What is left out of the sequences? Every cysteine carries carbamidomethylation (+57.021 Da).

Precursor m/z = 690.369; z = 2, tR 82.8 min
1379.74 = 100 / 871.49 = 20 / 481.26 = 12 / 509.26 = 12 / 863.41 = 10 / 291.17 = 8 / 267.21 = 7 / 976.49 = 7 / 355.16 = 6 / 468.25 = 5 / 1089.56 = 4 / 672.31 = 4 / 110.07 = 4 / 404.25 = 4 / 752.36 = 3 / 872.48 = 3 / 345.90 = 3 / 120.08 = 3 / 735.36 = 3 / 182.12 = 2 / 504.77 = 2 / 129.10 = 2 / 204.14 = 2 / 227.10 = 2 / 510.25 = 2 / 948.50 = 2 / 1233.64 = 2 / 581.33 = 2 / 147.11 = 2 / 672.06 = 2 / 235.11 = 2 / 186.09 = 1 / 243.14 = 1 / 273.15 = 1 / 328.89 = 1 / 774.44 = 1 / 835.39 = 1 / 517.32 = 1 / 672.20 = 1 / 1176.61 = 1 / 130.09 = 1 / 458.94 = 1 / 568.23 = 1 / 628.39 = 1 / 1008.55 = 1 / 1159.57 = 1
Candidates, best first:
- (pyro)-QLFHPEQLISGK: secure, 99%
Molecular formula: C64H98N16O18; Explained intensity: 84%; Bonds covered: 9 of 11; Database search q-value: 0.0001; Neutral mass: 1378.723 Da; Order not fixed by the main ion series: Q1-F3
Annotated peaks: 110.07 = immonium H; 120.08 = immonium F; 147.11 = y(1)+; 204.14 = y(2)+; 273.15 = y(3)-H2O+; 291.17 = y(3)+; 355.16 = b(3)-NH3+; 404.25 = y(4)+; 468.25 = int. PEQL; 481.26 = a(4)+; 504.77 = y(9)++; 509.26 = b(4)+; 517.32 = y(5)+; 581.33 = int. PEQLI; 735.36 = b(6)+; 774.44 = y(7)+; 863.41 = b(7)+; 871.49 = y(8)+; 948.50 = a(8)+; 976.49 = b(8)+; 1008.55 = y(9)+; 1089.56 = b(9)+; 1159.57 = b(10)-NH3+; 1176.61 = b(10)+; 1233.64 = b(11)+; 1379.74 = p+

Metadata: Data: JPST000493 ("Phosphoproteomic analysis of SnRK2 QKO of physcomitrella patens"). Sample conditions: organism: Physcomitrella patens. Protein digestion was performed with trypsin. MS/MS acquired on TripleTOF 5600.